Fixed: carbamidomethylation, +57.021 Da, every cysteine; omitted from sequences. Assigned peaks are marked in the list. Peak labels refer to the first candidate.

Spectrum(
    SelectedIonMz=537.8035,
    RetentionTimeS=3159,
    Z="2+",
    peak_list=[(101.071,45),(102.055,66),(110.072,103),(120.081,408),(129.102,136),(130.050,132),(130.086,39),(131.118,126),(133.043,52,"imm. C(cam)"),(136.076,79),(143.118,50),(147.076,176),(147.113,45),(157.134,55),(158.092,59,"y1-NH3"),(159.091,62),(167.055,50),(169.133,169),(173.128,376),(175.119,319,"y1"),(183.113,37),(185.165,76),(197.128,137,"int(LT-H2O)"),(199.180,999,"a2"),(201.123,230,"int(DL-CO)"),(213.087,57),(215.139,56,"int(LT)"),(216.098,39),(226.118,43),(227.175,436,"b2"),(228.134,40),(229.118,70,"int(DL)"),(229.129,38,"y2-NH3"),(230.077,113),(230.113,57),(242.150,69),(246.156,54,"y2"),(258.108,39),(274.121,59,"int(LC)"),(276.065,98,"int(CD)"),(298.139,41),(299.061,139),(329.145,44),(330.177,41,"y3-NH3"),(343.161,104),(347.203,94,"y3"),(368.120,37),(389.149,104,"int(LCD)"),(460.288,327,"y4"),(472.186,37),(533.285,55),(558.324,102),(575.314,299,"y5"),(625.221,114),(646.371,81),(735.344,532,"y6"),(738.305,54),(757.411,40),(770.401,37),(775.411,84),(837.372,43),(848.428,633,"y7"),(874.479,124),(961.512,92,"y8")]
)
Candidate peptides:
- LLLCDLTAR (confidence 99%)
Mods: only the fixed ones; Formula: C46H83N13O14S; Backbone bonds with an ion: 8 of 8; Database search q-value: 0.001; Order not shown by the fragments: none

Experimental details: Sample: Synechococcus elongatus PCC 7942 = FACHB-805. Digestion: trypsin. Data were collected on Q Exactive.